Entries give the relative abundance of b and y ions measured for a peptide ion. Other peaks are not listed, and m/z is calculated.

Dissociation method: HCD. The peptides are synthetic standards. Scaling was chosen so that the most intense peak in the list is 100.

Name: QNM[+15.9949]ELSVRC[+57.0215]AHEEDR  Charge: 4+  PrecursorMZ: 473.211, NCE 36
548.231; 100.0 y4
175.119; 83.7 y1
629.783; 83.6 y10++
420.191; 71.2 y10+++
686.325; 53.5 y11++
419.188; 47.4 y3
290.146; 38.3 y2
457.886; 37.4 y11+++
685.290; 21.6 y5
750.847; 19.2 y12++
343.149; 17.1 y5++
756.327; 16.7 y6
586.267; 16.3 y9++
448.205; 9.3 b11+++
536.733; 7.8 y8++
500.900; 4.9 y12+++
391.181; 4.8 y9+++
549.912; 3.4 y13+++

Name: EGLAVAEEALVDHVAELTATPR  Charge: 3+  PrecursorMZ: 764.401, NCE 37
858.468; 100.0 y8
1209.622; 67.0 y11
300.155; 63.2 b3
1094.595; 52.5 y10
187.071; 52.2 b2
957.536; 51.7 y9
1308.691; 39.2 y12
658.388; 34.3 y6
371.193; 30.5 b4
911.471; 28.0 y17++
545.304; 24.5 y5
787.431; 23.4 y7
272.172; 22.1 y2
1421.775; 16.3 y13
547.801; 14.5 y10++
811.431; 13.6 y15++
746.910; 12.9 y14++
444.257; 11.5 y4
961.005; 11.0 y18++
175.119; 10.2 y1
711.391; 9.9 y13++
875.952; 8.1 y16++
654.849; 7.3 y12++
373.219; 6.9 y3
1492.812; 6.0 y14
1621.854; 5.8 y15
605.315; 4.5 y11++

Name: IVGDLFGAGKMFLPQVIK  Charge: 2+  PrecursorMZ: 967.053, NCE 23
958.536; 100.0 b10
584.377; 81.7 y5
774.952; 68.1 y14++
1349.729; 54.8 b13
894.000; 33.6 b17++
860.976; 33.4 y16++
1288.745; 29.2 y12
975.570; 28.2 y8
1160.686; 27.5 y10
697.461; 25.7 y6
498.292; 13.4 b5
260.197; 12.5 y2
773.419; 12.0 b8
1236.645; 10.2 b12
1231.723; 9.3 y11
718.410; 7.6 y13++
787.924; 7.4 b15++
645.361; 7.3 b6

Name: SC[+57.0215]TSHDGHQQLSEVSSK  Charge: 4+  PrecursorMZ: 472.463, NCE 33
147.113; 100.0 y1
321.177; 77.3 y3
636.320; 66.5 y6
569.720; 58.1 b10++
234.145; 37.7 y2
420.245; 37.6 y4
749.404; 35.1 y7
484.567; 33.3 y13+++
505.691; 32.3 b9++
549.288; 29.0 y5
380.149; 24.3 b10+++
726.347; 21.8 y13++
547.261; 21.5 y15+++
248.070; 20.9 b2
600.604; 20.0 y16+++
626.262; 19.3 b11++
669.778; 17.8 b12++
769.863; 14.5 y14++
161.092; 10.1 y3++

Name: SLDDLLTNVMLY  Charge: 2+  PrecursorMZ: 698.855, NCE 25
182.081; 100.0 y1
971.504; 98.3 b9
295.165; 89.4 y2
1102.545; 56.3 b10
740.365; 21.6 y6
544.261; 21.3 b5
657.345; 21.2 b6
201.123; 19.6 b2
431.177; 18.6 b4
426.206; 17.2 y3
872.436; 16.5 b8
1215.629; 15.3 b11
316.150; 10.4 b3
758.393; 8.5 b7
525.274; 5.6 y4
853.449; 4.2 y7

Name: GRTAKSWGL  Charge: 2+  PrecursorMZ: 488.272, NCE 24
394.214; 100.0 b7++
514.310; 48.5 b5
132.102; 43.1 y1
189.123; 40.1 y2
601.342; 29.3 b6
422.725; 29.0 b8++
375.203; 15.8 y3
462.235; 11.5 y4
762.414; 9.5 y7
386.215; 8.0 b4
214.130; 5.3 b2

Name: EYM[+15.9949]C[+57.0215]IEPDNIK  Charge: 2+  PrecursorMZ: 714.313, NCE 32
586.320; 100.0 y5
715.362; 50.0 y6
988.477; 44.0 y8
828.446; 29.4 y7
374.240; 11.6 y3
568.260; 9.8 y9++
440.149; 9.2 b3
147.113; 7.4 y1
1135.512; 7.0 y9
489.267; 5.9 y4
293.113; 4.7 b2
260.197; 4.4 y2
600.179; 2.3 b4
713.263; 1.1 b5
649.791; 1.0 y10++

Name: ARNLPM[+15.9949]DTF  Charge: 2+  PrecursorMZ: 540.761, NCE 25
458.221; 100.0 b8++
455.272; 95.9 b4
626.249; 51.4 y5
814.388; 32.1 b7
699.361; 32.0 b6
915.435; 31.7 b8
166.086; 25.5 y1
407.697; 19.7 b7++
267.134; 19.5 y2
350.184; 9.7 b6++
276.666; 5.9 b5++
552.325; 5.1 b5
342.188; 3.9 b3
382.161; 3.3 y3
228.146; 2.8 b2
529.196; 2.4 y4
739.333; 0.9 y6

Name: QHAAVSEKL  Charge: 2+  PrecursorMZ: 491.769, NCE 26
717.414; 100.0 y7
476.271; 71.3 y4
646.377; 40.2 y6
260.197; 38.1 y2
427.740; 33.8 y8++
426.222; 32.1 b8++
266.125; 29.4 b2
575.340; 29.4 y5
723.342; 26.6 b7
507.267; 16.1 b5
337.162; 12.7 b3
132.102; 10.5 y1
389.239; 8.4 y3
408.199; 8.2 b4
594.299; 6.7 b6
854.473; 4.2 y8
851.437; 2.9 b8